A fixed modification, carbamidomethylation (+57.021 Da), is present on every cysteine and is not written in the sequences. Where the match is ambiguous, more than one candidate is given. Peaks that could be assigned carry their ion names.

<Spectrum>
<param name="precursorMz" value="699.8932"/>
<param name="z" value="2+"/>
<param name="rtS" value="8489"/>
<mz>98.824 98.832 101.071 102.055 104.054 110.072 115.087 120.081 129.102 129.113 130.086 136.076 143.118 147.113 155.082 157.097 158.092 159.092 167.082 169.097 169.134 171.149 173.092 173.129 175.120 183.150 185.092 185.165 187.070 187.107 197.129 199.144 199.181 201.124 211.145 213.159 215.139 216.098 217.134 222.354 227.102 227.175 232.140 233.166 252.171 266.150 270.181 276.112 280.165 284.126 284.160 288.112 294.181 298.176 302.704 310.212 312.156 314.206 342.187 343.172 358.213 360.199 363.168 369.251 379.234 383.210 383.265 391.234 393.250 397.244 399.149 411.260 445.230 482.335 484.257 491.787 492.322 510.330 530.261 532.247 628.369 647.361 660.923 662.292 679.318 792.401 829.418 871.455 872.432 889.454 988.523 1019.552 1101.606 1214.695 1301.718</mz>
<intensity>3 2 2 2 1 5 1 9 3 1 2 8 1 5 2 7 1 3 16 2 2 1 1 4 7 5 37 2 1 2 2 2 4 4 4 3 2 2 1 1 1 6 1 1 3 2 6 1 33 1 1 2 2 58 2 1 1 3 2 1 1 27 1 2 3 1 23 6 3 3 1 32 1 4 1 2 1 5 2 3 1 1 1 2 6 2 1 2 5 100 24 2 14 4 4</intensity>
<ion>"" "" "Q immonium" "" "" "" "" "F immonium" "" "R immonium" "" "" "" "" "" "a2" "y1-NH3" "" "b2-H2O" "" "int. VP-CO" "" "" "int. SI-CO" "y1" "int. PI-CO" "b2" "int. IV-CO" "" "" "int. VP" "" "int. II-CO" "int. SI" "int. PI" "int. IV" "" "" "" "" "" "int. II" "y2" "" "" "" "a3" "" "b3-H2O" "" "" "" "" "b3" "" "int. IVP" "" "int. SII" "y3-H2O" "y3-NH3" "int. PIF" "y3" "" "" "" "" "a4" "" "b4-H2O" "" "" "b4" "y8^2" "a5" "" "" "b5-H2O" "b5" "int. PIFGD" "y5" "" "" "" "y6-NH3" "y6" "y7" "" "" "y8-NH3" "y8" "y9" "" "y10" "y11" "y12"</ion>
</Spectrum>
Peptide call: PSIIVPIFGDQGR (high, 99%)
Modifications: none; Calculated mass: 1397.7667 Da; Error: +3.7 ppm; Intensity explained: 83%; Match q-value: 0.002; Protein: glucuronosyltransferase (ugt-31, Q86S61); Residues: 389-401; Measured neutral mass: 1397.772 Da; Order not fixed by the main ion series: G9-D10

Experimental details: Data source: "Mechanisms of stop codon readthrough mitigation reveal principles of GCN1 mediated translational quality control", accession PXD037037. Species in the dataset: Caenorhabditis elegans and Homo sapiens. Enzyme: trypsin. Run on Q Exactive HF, fragmented with HCD.